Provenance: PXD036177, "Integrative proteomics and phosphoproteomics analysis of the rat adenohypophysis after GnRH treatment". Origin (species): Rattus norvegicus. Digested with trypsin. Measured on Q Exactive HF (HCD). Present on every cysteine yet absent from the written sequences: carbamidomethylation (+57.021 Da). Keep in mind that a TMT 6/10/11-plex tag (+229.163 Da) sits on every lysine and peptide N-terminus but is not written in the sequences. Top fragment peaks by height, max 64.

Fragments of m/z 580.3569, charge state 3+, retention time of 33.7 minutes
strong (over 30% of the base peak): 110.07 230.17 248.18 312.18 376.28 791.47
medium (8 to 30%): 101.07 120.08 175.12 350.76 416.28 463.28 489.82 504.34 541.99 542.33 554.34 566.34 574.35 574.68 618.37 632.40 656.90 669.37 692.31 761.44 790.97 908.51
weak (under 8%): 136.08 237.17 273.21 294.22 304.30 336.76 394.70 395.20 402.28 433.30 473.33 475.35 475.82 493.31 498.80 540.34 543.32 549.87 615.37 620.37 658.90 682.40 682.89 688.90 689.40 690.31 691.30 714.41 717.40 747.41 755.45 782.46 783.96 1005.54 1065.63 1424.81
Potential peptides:
- KLMFEQQK: firm, 99%
Calculated monoisotopic mass: 1738.0420 Da
Precursor mass error: +3.9 ppm
Matched intensity: 35%
Protein: 1-phosphatidylinositol 4,5-bisphosphate phosphodiesterase gamma-2 (Plcg2, P24135)
Peak labels: 376.28 = y1+ +K | 504.34 = y2+ +Q | 632.40 = y3+ +Q | 761.44 = y4+ +E | 908.51 = y5+ +F | 294.22 = b1++ +K | 350.76 = b2++ +L | 416.28 = b3++ +M | 489.82 = b4++ +F | 554.34 = b5++ +E | 618.37 = b6++ +Q | 682.40 = b7++ +Q | 615.37 = y3-NH3+ | 574.35 = precursor-H2O+++ | 574.68 = precursor-NH3+++ | 101.07 = immonium Q | 120.08 = immonium F | 230.17 = cleaved tag